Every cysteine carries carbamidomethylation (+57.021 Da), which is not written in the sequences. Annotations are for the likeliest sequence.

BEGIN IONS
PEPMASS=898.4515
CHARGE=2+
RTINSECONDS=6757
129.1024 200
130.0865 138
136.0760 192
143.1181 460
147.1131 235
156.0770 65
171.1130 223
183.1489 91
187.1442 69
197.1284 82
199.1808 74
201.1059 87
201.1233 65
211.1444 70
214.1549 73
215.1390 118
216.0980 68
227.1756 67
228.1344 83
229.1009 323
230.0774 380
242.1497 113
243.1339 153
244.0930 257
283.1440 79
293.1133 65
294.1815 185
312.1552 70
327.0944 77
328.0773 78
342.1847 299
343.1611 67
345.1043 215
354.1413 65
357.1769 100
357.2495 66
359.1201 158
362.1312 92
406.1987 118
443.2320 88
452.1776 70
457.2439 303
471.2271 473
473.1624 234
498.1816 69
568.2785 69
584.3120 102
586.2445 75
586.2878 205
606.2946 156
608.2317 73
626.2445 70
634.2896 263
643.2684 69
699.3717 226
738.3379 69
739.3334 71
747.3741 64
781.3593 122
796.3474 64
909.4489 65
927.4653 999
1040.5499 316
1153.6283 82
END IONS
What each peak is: 147.11 [y1 +K] | 294.18 [y2 +F] | 457.24 [y3 +Y] | 586.29 [y4 +E] | 699.37 [y5 +L] | 927.47 [y7 +PM] | 1040.55 [y8 +I] | 1153.63 [y9 +I] | 171.11 [b2 +GI] | 643.27 [b6] | 129.10 [y1-H2O] | 130.09 [y1-NH3] | 568.28 [y4-H2O] | 909.45 [y7-H2O] | 747.37 [y12-H2O++] | 498.18 [b5-NH3] | 626.24 [b6-NH3] | 738.34 [b7-H2O] | 739.33 [b7-NH3] | 143.12 [a2] | 183.15 [internal IP-CO] | 199.18 [internal II-CO] | 201.11 [internal PM-CO] | 211.14 [internal IP] | 214.15 [internal QI-CO] | 215.14 [internal LE-CO] | 216.10 [internal DQ-CO] | 227.18 [internal II] | 228.13 [internal IN] | 229.10 [internal PM] | 230.08 [internal ND] | 242.15 [internal QI] | 243.13 [internal LE] | 244.09 [internal DQ] | 293.11 [internal EY] | 342.18 [internal IPM] | 343.16 [internal IND] | 345.10 [internal NDD] | 357.18 [internal DQI] | 359.12 [internal DDQ] | 406.20 [internal LEY] | 471.23 [internal PMLE] | 473.16 [internal NDDQ] | 634.29 [internal PMLEY] | 781.36 [internal PMLEYF] | 136.08 [Imm-Y]
Ranked matches:
- GINDDQIIPMLEYFK (prob. 99%)
Modified residues: none; Calculated mass: 1794.8862 Da; Mass error: +1.2 ppm; Matched intensity: 85%; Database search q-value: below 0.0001; From protein: GTP 3',8-cyclase (moaA, Q931G4); Precursor neutral mass: 1794.888 Da

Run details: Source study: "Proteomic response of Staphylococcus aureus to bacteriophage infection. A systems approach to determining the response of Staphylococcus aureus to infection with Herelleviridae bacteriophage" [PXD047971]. Source species: Staphylococcus aureus. The sample: strain: SA191REV (sequence type 239); material: cells; medium: LB. The digest was prepared with trypsin. The mass spectrometer used for acquisition was Q Exactive HF.